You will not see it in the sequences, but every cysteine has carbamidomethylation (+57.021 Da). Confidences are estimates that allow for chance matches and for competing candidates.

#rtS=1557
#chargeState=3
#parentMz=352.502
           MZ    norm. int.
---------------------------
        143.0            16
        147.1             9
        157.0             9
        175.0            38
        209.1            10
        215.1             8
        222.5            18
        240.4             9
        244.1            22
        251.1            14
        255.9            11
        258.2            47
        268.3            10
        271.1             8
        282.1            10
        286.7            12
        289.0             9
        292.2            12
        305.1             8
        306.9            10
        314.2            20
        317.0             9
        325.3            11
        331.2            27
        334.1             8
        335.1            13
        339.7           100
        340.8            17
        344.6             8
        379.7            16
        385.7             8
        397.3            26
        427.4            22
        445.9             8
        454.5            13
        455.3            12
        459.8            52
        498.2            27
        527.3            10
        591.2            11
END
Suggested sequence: M(ox)DDYALRR
Est. probability: 0.99
Alternatives: none found
Modified residues: oxidation on M1
Elemental formula: C43H70N14O15S
Calculated mass: 1054.4866 Da
Intensity explained: 37%
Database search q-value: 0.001
Protein match: UDP-N-acetylenolpyruvoylglucosamine reductase (murB, D6GT21)
Position in protein: 214-221
Species: Filifactor alocis
Residues the ladder does not order: M1-D2
Fragment ions:
  175.0 y1
  258.2 y4++
  271.1 b4++
  306.9 b5++
  331.2 y2
  339.7 y5++
  397.3 y6++
  445.9 y7-H2O++

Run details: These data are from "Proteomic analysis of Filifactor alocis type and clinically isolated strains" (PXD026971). Sample organism: Filifactor alocis. Plate-grown cells (FAA, anaerobic, 3 days) suspended in PBS, digested with PreOmics iST kit; nano-LC C18 (EASY-Spray) 110 min gradient, Orbitrap Fusion DDA, HCD ion trap MS/MS; pooled reference sample for Progenesis label-free quantification. Conditions of this sample: material: cells; medium: fastidious anaerobe agar; time: 3 days; extract: tryptic digest (PreOmics iST). Proteins were proteolysed with trypsin. Acquisition details: instrument Orbitrap Fusion, fragmentation HCD. Low-resolution MS/MS; allow 0.5 m/z on fragment masses.